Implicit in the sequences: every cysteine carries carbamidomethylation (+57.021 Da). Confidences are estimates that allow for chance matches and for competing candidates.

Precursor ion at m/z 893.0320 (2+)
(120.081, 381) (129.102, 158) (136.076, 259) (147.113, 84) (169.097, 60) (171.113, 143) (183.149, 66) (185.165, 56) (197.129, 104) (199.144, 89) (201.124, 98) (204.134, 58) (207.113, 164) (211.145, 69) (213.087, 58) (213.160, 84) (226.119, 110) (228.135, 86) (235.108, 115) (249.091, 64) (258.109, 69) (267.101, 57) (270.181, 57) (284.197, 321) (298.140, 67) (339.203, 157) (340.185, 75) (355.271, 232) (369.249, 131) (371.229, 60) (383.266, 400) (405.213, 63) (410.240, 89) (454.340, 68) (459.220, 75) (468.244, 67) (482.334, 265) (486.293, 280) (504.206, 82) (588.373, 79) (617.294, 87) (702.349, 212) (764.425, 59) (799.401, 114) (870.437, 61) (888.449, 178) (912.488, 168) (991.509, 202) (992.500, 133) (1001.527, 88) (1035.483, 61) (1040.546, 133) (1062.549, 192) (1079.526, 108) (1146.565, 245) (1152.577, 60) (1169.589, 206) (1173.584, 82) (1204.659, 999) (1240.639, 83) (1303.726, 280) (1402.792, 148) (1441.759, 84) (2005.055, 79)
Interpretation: VALVVVPDYQLSLAIGK
Match probability: 99%
Mods: none
Elemental formula: C84H141N19O23
Calculated mass: 1784.0448 Da
Mass error: +2.6 ppm
Explained intensity: 42%
Backbone bonds with an ion: 8 of 16
Residues whose order the peaks leave open: V1-A2, P7-L11, S12-I15
Matched peaks: y11 1204.66, b4 383.27, b3 284.20, y12 1303.73, b5 482.33, Imm-Y 136.08, a4 355.27, y1-H2O 129.10, y13 1402.79, b2 171.11, internal PDYQL 617.29, y1 147.11, internal PDYQ 504.21, y6 588.37, a5 454.34, internal YQL 405.21, y4-NH3 371.23, y2 204.13

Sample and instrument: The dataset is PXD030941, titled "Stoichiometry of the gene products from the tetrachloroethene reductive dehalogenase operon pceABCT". The protein sample was treated with trypsin for digestion. The instrument was Orbitrap Exploris 480.